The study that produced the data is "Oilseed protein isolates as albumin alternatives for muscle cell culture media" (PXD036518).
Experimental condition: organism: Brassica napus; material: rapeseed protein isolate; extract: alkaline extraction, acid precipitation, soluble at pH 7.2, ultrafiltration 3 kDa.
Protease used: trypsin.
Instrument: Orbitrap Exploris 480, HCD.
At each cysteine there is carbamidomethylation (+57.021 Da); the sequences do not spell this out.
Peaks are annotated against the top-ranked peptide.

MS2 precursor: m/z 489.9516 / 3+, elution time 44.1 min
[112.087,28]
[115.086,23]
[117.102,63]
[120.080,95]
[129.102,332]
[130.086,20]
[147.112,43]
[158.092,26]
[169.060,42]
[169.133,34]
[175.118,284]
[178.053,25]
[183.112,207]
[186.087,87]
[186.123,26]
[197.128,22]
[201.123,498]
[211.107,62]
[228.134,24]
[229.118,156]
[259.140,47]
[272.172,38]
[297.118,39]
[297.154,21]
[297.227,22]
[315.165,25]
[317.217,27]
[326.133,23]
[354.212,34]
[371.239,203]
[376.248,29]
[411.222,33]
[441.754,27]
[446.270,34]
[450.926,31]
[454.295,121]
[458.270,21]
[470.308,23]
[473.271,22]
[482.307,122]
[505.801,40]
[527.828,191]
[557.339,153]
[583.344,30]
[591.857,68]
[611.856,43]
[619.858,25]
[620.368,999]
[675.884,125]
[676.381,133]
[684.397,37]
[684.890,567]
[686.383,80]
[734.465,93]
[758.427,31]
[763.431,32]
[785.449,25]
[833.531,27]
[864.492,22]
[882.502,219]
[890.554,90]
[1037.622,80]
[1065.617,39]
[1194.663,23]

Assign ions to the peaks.
175.118 [y_1], 482.307 [y_4], 376.248 [y_6++], 454.295 [y_8++], 527.828 [y_9++], 591.857 [y_10++], 620.368 [y_11++], 684.890 [y_12++], 229.118 [b_2], 158.092 [y_1-NH3], 734.465 [y_6-NH3], 833.531 [y_7-NH3], 890.554 [y_8-NH3], 1037.622 [y_9-NH3], 583.344 [y_10-NH3++], 611.856 [y_11-NH3++], 676.381 [y_12-NH3++], 211.107 [b_2-H2O], 201.123 [a_2], 186.087 [GQ internal], 112.087 [imm R-NH3], 120.080 [imm F]

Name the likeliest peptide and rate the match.
VQ[+0.9840]GQFGVIRPPLR (prob. 98%)

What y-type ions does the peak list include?
y1, y4, y6, y8, y9, y10, y11 and y12.

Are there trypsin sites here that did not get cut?
No missed sites.

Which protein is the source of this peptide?
Cruciferin CRU4 (CRU4, P33522, Brassica napus), residues 251 to 263 (not unique: other genes encoding it, 5).

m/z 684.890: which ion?
The ion observed at m/z 684.890 is y_12++. It represents the last 12 residues (QGQFGVIRPPLR), charge 2+.